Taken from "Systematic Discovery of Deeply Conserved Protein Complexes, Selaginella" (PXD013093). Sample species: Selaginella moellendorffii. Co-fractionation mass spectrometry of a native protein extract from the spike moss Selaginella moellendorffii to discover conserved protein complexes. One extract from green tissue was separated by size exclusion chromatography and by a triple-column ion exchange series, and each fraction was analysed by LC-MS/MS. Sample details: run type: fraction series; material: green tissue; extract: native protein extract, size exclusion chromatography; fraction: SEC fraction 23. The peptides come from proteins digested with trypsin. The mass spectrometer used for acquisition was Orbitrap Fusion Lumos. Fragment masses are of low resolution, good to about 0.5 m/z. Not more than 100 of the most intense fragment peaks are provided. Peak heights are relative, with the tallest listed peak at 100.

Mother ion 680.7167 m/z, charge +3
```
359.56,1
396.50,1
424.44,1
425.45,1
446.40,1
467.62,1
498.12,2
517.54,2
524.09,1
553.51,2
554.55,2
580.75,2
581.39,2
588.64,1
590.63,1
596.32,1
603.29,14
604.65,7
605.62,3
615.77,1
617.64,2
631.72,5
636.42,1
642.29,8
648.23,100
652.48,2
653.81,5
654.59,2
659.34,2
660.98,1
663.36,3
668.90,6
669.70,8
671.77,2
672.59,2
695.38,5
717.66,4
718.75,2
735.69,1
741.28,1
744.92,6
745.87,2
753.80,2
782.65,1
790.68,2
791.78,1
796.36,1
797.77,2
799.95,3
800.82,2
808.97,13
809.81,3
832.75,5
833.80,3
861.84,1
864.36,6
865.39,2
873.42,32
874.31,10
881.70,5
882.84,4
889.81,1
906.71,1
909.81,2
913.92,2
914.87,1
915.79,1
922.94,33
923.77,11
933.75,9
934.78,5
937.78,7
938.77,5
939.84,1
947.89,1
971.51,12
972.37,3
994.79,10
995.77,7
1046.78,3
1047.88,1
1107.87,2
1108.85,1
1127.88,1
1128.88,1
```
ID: VPVEQVTQLLTDLSAGNKK
Reliability: 0.99
Theoretical neutral mass: 2039.1263 Da | Explained intensity: 34% | Bonds covered: 10 of 18 | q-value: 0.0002 | Protein's organism: Selaginella moellendorffii | Order taken from the database: E4-V6, T7-Q8, S14-K19
Fragment ions:
mz,ion
580.75,y11(2+)
604.65,y6
605.62,y6+i
652.48,b6
717.66,y7
718.75,y7+i
832.75,y8
833.80,y8+i
873.42,y16(2+)
881.70,b8
882.84,b8+i
922.94,y17(2+)
933.75,y9
934.78,y9+i
971.51,y18(2+)
994.79,b9
995.77,b9+i
1046.78,y10
1047.88,y10+i